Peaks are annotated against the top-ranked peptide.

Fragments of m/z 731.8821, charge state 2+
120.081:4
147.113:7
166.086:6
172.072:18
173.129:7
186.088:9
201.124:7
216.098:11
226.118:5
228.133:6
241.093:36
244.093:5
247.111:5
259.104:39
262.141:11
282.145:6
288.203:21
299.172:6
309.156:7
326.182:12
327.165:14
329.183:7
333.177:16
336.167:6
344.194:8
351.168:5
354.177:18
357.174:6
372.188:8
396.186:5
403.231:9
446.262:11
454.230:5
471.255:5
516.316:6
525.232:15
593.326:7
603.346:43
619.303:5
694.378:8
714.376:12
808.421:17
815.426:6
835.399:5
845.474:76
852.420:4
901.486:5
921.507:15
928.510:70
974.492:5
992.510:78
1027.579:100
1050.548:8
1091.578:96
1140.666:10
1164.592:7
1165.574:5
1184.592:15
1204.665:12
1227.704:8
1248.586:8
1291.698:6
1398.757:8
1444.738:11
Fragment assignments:
288.203,y_2 +RI
403.231,y_3 +D
516.316,y_4 +L
603.346,y_5 +S
845.474,y_7 +LE
992.510,y_8 +M(+15.99)
1091.578,y_9 +V
1204.665,y_10 +I
1291.698,y_11 +S
172.072,b_2 +GN
259.104,b_3 +S
372.188,b_4 +I
471.255,b_5 +V
714.376,y_6-H2O
928.510,y_8-CH4SO
974.492,y_8-H2O
1027.579,y_9-CH4SO
1140.666,y_10-CH4SO
1227.704,y_11-CH4SO
241.093,b_3-H2O
354.177,b_4-H2O
454.230,b_5-NH3
344.194,a_4
173.129,SI-CO internal
201.124,SI internal
247.111,VM(+15.99) internal
Best candidate: GNSIVM(+15.99)LESLDRI
Chance of being right: 99%
Error: -0.1 ppm | Intensity explained: 69% | Bond coverage: 9 of 12 | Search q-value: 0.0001 | Taxon: Spodoptera frugiperda | Order not fixed by the main ion series: G1-N2, L7-E8, R12-I13

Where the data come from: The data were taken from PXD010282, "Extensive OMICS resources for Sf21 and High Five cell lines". The study covers Spodoptera frugiperda and Trichoplusia ni. Proteins were subjected to digestion with trypsin. Fragment m/z values are singly charged equivalents where a charge could be assigned, and as recorded otherwise.